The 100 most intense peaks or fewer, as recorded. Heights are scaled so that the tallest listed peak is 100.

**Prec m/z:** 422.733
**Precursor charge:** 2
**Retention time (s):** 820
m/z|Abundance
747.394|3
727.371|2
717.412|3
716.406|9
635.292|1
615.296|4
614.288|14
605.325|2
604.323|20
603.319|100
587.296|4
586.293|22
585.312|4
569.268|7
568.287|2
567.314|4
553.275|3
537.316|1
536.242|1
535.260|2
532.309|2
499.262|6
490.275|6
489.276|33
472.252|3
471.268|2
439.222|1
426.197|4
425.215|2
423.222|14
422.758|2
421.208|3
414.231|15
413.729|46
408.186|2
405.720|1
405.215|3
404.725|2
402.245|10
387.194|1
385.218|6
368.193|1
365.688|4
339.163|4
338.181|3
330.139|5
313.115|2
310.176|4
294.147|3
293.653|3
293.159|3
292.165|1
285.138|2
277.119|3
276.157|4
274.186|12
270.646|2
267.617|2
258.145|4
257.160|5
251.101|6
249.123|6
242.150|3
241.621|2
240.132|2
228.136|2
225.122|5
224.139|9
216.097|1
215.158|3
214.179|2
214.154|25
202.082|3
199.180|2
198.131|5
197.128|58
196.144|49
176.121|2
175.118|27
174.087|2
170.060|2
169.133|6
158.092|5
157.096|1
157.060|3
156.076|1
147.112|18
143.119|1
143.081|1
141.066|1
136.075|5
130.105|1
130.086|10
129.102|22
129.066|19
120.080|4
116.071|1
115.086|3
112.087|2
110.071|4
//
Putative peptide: QINSQVR [99%]
Protein match: Serine protease FAM111B (FAM111B, Q6SJ93)
Peak identities:
immonium R-NH3	112.087
y1-NH3	158.092
internal NS-CO	174.087
y1	175.118
y1 isotope	176.121
internal NS	202.082
a2	214.154
a2 isotope	215.158
internal SQ	216.097
b2-H2O	224.139
b2-NH3	225.122
internal IN	228.136
b2	242.150
y2-NH3	257.160
y2	274.186
y5-H2O²⁺	293.159
y5-NH3²⁺	293.653
internal NSQ	330.139
b3-H2O	338.181
b3-NH3	339.163
y3-NH3	385.218
y3	402.245
precursor-H2O²⁺	413.729
precursor-H2O²⁺ isotope	414.231
b4-H2O	425.215
b4-NH3	426.197
y4-H2O	471.268
y4-NH3	472.252
y4	489.276
y4 isotope	490.275
b5-H2O	553.275
y5-H2O	585.312
y5-NH3	586.293
y5-NH3 isotope	587.296
y5	603.319
y5 isotope	604.323
y5 2nd isotope	605.325
y6	716.406
y6 isotope	717.412

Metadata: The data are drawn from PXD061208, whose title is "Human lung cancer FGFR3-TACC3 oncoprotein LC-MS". Biological source: Homo sapiens. Experimental condition: strain: A549; material: cell lysate immunoprecipitate; genotype: FGFR3 overexpression; extract: anti-FLAG immunoprecipitation. Proteolysis was carried out with trypsin. Note that the data were acquired on Orbitrap Exploris 480 with HCD fragmentation.